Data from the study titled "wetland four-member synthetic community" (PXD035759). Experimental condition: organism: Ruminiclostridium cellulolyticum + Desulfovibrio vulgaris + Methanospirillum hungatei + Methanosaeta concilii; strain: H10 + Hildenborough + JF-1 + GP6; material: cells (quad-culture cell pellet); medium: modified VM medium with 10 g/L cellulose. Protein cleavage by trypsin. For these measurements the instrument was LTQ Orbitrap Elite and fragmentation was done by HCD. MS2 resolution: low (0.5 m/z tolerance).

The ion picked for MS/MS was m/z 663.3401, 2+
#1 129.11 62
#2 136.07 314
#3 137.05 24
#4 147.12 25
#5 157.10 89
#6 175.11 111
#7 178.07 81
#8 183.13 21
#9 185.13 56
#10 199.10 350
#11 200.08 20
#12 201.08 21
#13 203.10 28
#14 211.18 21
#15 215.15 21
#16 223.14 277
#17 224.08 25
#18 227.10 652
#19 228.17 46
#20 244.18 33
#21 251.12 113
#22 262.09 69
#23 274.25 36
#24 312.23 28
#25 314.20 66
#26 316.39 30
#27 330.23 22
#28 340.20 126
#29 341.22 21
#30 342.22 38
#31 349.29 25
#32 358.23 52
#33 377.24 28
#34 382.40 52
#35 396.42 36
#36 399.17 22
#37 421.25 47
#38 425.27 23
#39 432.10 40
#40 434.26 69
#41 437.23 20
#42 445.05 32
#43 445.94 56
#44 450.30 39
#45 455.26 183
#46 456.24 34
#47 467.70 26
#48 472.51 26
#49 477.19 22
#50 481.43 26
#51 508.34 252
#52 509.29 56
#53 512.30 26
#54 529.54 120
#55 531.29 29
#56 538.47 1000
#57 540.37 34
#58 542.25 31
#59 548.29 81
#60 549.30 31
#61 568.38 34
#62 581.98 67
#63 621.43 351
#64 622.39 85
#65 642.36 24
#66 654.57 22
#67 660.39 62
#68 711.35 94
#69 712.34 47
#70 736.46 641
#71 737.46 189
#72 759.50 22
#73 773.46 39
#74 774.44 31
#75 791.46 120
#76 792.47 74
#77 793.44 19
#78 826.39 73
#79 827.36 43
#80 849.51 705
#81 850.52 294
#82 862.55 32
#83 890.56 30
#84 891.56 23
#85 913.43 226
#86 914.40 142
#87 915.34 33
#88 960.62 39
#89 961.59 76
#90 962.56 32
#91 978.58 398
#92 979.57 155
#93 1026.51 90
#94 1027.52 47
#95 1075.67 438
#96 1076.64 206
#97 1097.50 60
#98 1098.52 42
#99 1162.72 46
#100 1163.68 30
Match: YSPEIDISFVR - 99%
Modifications: none
Monoisotopic mass: 1324.6663 Da
Error: -0.5 ppm
Intensity explained: 55%
Backbone bonds with an ion: 10 of 10
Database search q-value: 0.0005
Observed mass: 1324.666 Da
Residues whose order the peaks leave open: none
Fragment ions: 175.11 is y1, 274.25 is y2, 421.25 is y3, 508.34 is y4, 621.43 is y5, 736.46 is y6, 849.51 is y7, 978.58 is y8, 1075.67 is y9, 538.47 is y9++, 1162.72 is y10, 251.12 is b2, 477.19 is b4, 157.10 is y1-H2O, 960.62 is y8-H2O, 961.59 is y8-NH3, 529.54 is y9-H2O++, 330.23 is b3-H2O, 223.14 is a2, 509.29 is y4 iso1, 622.39 is y5 iso1, 737.46 is y6 iso1, 850.52 is y7 iso1, 962.56 is y8-NH3 iso1, 979.57 is y8 iso1, 1076.64 is y9 iso1, 1163.68 is y10 iso1